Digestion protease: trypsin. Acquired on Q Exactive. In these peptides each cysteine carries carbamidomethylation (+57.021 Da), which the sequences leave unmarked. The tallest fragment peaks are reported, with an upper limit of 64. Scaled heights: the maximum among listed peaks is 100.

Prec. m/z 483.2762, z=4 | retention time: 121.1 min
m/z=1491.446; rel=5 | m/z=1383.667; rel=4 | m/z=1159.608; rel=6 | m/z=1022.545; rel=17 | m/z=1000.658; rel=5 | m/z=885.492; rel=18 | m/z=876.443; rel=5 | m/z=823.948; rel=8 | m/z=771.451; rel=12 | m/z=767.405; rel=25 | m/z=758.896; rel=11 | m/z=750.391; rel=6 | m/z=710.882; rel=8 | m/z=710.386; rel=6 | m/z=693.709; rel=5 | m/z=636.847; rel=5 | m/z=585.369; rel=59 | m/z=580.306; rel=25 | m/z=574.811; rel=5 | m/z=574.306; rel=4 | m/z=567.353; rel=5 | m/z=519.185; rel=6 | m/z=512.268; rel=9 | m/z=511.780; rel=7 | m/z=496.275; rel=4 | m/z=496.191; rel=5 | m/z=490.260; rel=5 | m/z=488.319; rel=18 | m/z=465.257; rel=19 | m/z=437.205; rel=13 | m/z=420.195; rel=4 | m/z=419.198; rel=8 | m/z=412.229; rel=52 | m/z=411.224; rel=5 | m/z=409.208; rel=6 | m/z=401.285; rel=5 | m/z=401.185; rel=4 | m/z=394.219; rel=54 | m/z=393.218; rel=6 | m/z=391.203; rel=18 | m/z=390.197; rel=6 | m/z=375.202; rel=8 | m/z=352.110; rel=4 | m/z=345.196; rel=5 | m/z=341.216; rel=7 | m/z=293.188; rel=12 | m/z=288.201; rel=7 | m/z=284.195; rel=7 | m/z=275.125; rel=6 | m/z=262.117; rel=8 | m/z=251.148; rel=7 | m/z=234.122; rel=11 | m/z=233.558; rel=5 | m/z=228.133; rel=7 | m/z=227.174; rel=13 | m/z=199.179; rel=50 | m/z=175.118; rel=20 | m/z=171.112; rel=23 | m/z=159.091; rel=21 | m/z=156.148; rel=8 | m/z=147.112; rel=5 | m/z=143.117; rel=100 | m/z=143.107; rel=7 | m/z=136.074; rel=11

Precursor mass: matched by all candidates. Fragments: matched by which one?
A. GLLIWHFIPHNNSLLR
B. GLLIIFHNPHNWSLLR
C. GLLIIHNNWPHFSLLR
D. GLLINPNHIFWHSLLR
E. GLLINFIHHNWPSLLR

The answer is E, GLLINFIHHNWPSLLR. Matched b and y fragment ions: 8 for A, 10 for B, 8 for C, 9 for D and 18 for E.

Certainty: firm, 99%
Explained peaks:
a2+	143.117
y5+	585.369
int LL-CO	199.179
y9++	580.306
y12++	767.405
b2+	171.112
Imm-W	159.091
y1+	175.118
y4+	488.319
y7+	885.492
y8+	1022.545
int LL	227.174
y5++	293.188
y6+	771.451
y12-NH3++	758.896
int NF-CO	234.122
y13++	823.948
int NF	262.117
y11++ isotope	710.882
int INF	375.202
int IN	228.133
int LIN	341.216
int IH	251.148
y2+	288.201
b3+	284.195
y8++	511.780
y9+	1159.608
y11++	710.386
int HH	275.125
y3+	401.285
y10++	636.847
y5-H2O+	567.353